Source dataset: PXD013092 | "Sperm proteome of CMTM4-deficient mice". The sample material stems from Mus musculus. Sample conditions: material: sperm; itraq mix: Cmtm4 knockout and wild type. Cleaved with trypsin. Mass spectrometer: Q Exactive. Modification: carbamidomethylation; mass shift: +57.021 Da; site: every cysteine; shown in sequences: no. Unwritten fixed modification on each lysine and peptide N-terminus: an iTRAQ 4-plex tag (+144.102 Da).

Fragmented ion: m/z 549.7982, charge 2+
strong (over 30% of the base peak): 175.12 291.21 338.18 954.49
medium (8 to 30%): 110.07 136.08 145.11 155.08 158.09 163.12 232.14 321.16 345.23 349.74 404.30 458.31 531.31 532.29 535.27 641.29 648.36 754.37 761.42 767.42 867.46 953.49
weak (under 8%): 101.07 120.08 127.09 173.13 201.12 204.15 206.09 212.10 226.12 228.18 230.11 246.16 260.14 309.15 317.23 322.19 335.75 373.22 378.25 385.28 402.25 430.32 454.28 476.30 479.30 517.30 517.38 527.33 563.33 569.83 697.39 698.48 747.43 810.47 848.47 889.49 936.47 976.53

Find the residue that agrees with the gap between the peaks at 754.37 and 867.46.
The gap is 113.09, which matches leucine or isoleucine (L/I), residue mass 113.08.

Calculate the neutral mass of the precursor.
Subtract 1.00728 from the m/z and multiply the result by 2: 1097.582 Da.

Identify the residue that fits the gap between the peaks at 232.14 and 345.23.
Spacing 113.09 -> leucine or isoleucine (L/I), residue mass 113.08.

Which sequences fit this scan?
SILSTDYR (95%)

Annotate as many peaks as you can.
136.08 = Imm-Y | 145.11 = tag ion | 158.09 = y1-NH3 | 173.13 = internal LS-CO | 175.12 = y1 | 201.12 = internal LS | 204.15 = a1 | 232.14 = b1 | 317.23 = a2 | 321.16 = y2-NH3 | 338.18 = y2 | 345.23 = b2 | 430.32 = a3 | 458.31 = b3 | 527.33 = b4-H2O | 641.29 = y5 | 754.37 = y6 | 761.42 = b6 | 867.46 = y7

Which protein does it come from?
U8 snoRNA-decapping enzyme (Nudt16l2, E9Q9G1), residues 90 to 97.

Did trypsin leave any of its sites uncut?
No.

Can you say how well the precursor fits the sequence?
Theoretical m/z 549.7992; mass error -1.8 ppm.

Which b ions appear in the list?
b1, b2, b3 and b6.